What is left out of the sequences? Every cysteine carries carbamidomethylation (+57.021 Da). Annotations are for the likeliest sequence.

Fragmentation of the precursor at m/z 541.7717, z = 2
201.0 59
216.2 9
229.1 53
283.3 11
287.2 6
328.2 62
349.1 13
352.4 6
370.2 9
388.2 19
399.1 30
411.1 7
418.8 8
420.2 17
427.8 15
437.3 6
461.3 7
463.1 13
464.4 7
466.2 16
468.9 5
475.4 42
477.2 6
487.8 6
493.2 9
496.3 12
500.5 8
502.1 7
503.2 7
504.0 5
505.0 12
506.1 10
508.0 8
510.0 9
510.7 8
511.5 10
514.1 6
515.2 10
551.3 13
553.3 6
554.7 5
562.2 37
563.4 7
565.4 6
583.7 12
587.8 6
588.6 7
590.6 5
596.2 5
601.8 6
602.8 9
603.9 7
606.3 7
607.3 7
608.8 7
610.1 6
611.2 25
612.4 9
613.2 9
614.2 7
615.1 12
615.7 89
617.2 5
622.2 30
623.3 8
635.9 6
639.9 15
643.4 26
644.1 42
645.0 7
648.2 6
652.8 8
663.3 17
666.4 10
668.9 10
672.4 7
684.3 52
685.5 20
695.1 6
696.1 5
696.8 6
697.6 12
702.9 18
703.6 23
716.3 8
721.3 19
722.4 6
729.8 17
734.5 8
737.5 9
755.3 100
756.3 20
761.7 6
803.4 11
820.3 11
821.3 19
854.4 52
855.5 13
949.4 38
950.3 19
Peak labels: [(201.0, "a2"), (229.1, "b2"), (328.2, "b3"), (349.1, "y3"), (399.1, "b4"), (420.2, "y4"), (427.8, "y8++"), (475.4, "b9++ or y9-H2O++"), (503.2, "y5-H2O"), (562.2, "b5"), (563.4, "b5 iso1"), (663.3, "b6"), (684.3, "y6"), (685.5, "y6 iso1"), (716.3, "b7-H2O"), (734.5, "b7"), (755.3, "y7"), (756.3, "y7 iso1"), (803.4, "b8-H2O"), (821.3, "b8"), (854.4, "y8"), (855.5, "y8 iso1"), (949.4, "b9"), (950.3, "b9 iso1")]
Ranking:
1. DLVAYTASKD (prob. 0.99)
Formula: C47H75N11O18
Precursor error: -0.3 ppm
Share of listed intensity explained: 46%
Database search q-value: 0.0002
Protein's organism: Schizosaccharomyces pombe

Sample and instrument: The sample originates from Schizosaccharomyces pombe OY26. Conditions of this sample: strain: oy26; material: whole cell lysate; extract: in-gel digest with AspN. The proteins were cleaved with Asp-N. Run on LTQ Orbitrap Elite, fragmented with CID. Fragment m/z values are accurate only to about 0.5.